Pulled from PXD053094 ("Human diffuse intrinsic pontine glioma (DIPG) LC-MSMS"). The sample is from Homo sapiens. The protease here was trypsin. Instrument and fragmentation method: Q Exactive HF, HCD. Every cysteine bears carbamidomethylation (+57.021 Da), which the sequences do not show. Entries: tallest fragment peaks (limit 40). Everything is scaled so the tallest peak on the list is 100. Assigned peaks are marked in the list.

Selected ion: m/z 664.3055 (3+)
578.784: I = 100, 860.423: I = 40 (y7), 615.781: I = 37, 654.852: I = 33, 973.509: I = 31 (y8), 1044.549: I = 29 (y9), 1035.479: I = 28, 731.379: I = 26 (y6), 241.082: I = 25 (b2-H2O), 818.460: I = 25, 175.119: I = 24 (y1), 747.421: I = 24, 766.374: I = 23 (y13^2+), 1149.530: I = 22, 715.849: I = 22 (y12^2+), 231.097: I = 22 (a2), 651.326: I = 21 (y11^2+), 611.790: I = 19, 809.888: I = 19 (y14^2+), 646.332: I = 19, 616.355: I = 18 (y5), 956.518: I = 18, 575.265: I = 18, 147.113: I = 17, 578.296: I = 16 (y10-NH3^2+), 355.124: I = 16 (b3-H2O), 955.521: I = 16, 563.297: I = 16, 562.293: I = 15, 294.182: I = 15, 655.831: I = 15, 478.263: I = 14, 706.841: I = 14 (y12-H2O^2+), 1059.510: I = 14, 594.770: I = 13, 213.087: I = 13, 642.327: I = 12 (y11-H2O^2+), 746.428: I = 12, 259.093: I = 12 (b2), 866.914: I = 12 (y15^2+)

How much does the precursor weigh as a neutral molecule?
Multiplying (m/z − 1.00728) by 3 gives a neutral mass of 1989.895 Da.

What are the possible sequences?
{"EENSTEEQALEDQNAKR": 0.99}

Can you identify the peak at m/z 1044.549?
The peak at m/z 1044.549 belongs to y9, i.e. the last 9 residues (ALEDQNAKR), charge 1+.

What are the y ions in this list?
y1, y5, y6, y7, y8, y9, y11, y12, y13, y14 and y15.

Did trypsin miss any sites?
The missed-cleavage count is 1, with no cut after K16.

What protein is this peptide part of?
Something about silencing protein 10 (UTP3, Q9NQZ2), residues 393 to 409.